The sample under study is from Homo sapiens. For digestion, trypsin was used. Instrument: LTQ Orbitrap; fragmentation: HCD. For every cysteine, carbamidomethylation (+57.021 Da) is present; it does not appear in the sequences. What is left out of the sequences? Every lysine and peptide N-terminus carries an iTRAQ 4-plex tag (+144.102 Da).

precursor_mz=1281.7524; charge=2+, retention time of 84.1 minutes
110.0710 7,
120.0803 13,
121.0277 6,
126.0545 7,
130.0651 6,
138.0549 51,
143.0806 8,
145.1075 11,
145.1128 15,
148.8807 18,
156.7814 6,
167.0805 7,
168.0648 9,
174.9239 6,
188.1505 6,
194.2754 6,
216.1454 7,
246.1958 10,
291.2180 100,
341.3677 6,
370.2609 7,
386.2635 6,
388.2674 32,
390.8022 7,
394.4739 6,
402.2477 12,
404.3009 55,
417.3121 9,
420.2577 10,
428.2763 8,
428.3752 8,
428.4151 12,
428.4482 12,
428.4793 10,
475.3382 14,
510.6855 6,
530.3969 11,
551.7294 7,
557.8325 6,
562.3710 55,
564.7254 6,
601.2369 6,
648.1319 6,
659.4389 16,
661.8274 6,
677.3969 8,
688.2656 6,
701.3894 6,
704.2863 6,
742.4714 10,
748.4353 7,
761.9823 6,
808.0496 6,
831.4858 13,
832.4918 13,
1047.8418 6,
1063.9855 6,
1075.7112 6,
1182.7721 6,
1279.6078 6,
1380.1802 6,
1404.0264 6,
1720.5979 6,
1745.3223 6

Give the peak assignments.
m/z 291.22: y1
m/z 562.37: y4
m/z 404.30: y2
m/z 659.44: b3
m/z 475.34: y3
m/z 832.49: b5 isotope
m/z 831.49: b5
m/z 530.40: b2
m/z 417.31: b1
m/z 677.40: y5
m/z 748.44: y6

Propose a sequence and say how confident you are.
KLEGDLKDLELQADSAIK
Estimated confidence: 99%

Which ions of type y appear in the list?
y1, y2, y3, y4, y5 and y6.

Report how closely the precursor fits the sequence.
The m/z should be 1281.7454 in theory, so the error is +5.4 ppm.

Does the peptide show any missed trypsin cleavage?
Total missed: 2 (after K1 and K7).